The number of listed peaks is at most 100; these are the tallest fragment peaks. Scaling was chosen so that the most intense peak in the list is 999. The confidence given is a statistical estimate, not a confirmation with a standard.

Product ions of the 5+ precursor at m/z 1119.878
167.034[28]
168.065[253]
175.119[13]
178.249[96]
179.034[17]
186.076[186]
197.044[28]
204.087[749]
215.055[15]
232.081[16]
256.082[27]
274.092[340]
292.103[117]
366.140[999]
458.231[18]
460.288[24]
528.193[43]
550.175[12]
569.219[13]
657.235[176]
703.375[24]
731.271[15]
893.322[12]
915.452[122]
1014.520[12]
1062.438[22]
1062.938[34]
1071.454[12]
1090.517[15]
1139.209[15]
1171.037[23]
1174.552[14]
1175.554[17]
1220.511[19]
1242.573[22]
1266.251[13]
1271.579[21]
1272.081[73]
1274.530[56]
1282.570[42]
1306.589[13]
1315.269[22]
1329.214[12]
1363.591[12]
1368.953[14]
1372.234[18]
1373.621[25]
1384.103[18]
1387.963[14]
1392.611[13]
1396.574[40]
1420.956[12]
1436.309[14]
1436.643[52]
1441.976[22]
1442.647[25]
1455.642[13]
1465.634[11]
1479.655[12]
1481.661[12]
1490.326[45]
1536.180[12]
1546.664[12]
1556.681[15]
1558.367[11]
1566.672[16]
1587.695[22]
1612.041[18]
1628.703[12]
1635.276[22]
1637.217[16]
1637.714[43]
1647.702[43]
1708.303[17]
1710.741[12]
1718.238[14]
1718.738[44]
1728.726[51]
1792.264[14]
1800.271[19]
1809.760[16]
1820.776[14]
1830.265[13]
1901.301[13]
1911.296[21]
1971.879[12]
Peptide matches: no confident match

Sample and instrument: The biological material was derived from Homo sapiens. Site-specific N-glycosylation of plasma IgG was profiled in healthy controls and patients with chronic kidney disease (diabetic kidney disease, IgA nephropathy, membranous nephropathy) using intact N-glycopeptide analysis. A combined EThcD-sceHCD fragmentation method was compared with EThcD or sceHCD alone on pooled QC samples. The proteins underwent trypsin digestion. Acquired on Orbitrap Fusion Lumos with HCD.